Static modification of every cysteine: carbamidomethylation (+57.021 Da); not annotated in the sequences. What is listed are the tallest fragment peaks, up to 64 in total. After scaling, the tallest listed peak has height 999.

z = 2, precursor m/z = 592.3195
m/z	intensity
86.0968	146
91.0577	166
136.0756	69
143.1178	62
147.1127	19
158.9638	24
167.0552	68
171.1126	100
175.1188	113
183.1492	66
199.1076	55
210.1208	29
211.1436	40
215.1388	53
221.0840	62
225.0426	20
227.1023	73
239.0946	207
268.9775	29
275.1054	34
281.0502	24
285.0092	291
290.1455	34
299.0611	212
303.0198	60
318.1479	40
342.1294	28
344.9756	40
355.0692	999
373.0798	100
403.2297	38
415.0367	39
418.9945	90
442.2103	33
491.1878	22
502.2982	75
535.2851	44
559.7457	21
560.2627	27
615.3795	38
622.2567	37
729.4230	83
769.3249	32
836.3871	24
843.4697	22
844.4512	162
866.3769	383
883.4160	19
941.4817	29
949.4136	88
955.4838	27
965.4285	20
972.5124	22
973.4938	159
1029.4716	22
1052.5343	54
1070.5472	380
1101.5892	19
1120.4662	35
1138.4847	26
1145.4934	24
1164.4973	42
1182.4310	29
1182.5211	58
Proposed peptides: {"LPEN(+0.98)NIVIDR": "high"}
PTMs: deamidation on N4
Monoisotopic mass: 1182.6245 Da
Bonds covered: 9 of 9
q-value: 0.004
From protein: Peptidase (NCAV_1581, A0A2K5ASW6)
Precursor neutral mass: 1182.624 Da
Order taken from the database: none
Identified fragments:
86.0968	146	imm(L/I)
91.0577	166	unknown
136.0756	69	unknown
143.1178	62	unknown
147.1127	19	unknown
158.9638	24	unknown
167.0552	68	unknown
171.1126	100	unknown
175.1188	113	y1+
183.1492	66	a2+
199.1076	55	unknown
210.1208	29	unknown
211.1436	40	b2+
215.1388	53	unknown
221.0840	62	unknown
225.0426	20	unknown
227.1023	73	unknown
239.0946	207	unknown
268.9775	29	unknown
275.1054	34	unknown
281.0502	24	unknown
285.0092	291	unknown
290.1455	34	y2+
299.0611	212	unknown
303.0198	60	unknown
318.1479	40	unknown
342.1294	28	int PEN(+0.98)
344.9756	40	unknown
355.0692	999	unknown
373.0798	100	unknown
403.2297	38	y3+
415.0367	39	unknown
418.9945	90	unknown
442.2103	33	unknown
491.1878	22	unknown
502.2982	75	y4+
535.2851	44	unknown
559.7457	21	unknown
560.2627	27	unknown
615.3795	38	y5+
622.2567	37	unknown
729.4230	83	y6+
769.3249	32	unknown
836.3871	24	unknown
843.4697	22	unknown
844.4512	162	y7+
866.3769	383	unknown
883.4160	19	unknown
941.4817	29	unknown
949.4136	88	unknown
955.4838	27	y8-H2O+
965.4285	20	unknown
972.5124	22	unknown
973.4938	159	y8+
1029.4716	22	unknown
1052.5343	54	y9-H2O+
1070.5472	380	y9+
1101.5892	19	unknown
1120.4662	35	unknown
1138.4847	26	unknown
1145.4934	24	unknown
1164.4973	42	unknown
1182.4310	29	unknown
1182.5211	58	unknown

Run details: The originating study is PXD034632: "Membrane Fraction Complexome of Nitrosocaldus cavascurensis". Organism(s): Candidatus Nitrosocaldus cavascurensis. The study investigates the subunit composition of the archaeal ammonia monooxygenase (AMO) complex using blue-native PAGE complexome profiling of membrane protein complexes. This dataset covers the thermophilic ammonia-oxidizing archaeon Nitrosocaldus cavascurensis, grown as a bioreactor batch culture; selected gel bands from one membrane preparation were analysed by mass spectrometry. Experimental condition: material: cell membrane fraction; medium: freshwater medium with 1 mM ammonium chloride and 1 mM pyruvate; setting: bioreactor batch culture at 68 °C, pH 7.0; extract: n-dodecyl-beta-D-maltoside solubilized membrane proteins, blue-native PAGE gel bands. Enzyme: trypsin. The instrument used was Q Exactive HF. Processing: isotope clusters collapsed and converted to charge 1; other peaks left as measured.